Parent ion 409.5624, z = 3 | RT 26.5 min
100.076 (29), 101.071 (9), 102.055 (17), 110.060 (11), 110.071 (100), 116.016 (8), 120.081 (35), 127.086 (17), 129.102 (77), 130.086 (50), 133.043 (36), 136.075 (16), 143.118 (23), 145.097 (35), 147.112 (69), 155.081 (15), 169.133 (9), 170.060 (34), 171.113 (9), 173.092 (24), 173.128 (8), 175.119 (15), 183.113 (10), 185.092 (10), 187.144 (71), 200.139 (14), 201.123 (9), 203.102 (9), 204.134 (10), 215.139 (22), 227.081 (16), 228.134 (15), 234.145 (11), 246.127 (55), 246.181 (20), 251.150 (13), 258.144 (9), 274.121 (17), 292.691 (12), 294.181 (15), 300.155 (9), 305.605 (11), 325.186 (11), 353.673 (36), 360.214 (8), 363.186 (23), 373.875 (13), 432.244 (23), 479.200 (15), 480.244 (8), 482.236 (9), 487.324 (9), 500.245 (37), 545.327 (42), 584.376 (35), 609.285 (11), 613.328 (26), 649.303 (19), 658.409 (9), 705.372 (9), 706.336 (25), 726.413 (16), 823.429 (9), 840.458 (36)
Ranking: {"ATTLNLLHSEK": "secure"}
Elemental formula: C53H91N15O18 | Mass error: -1.0 ppm | Explained intensity: 38% | Bond coverage: 7 of 10 | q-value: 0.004 | Source protein: Eukaryotic translation initiation factor 3 subunit J (LOC116301515, A0A6P8IIF1) | Order not shown by the fragments: A1-T2, T3-L4, S9-E10
Ion assignments: 147.112 [y1+] | 363.186 [y3+] | 500.245 [y4+] | 613.328 [y5+] | 726.413 [y6+] | 840.458 [y7+] | 173.092 [b2+] | 129.102 [y1-H2O+] | 130.086 [y1-NH3+] | 258.144 [y2-H2O+] | 482.236 [y4-H2O+] | 823.429 [y7-NH3+] | 155.081 [b2-H2O+] | 145.097 [a2+] | 102.055 [E immonium] | 110.071 [H immonium]

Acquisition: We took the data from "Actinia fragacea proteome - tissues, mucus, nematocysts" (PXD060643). Derived from Actinia fragacea. Conditions of this sample: extract: SDT buffer protein extract, trypsin digest. Enzyme: trypsin. MS instrument: Q Exactive HF.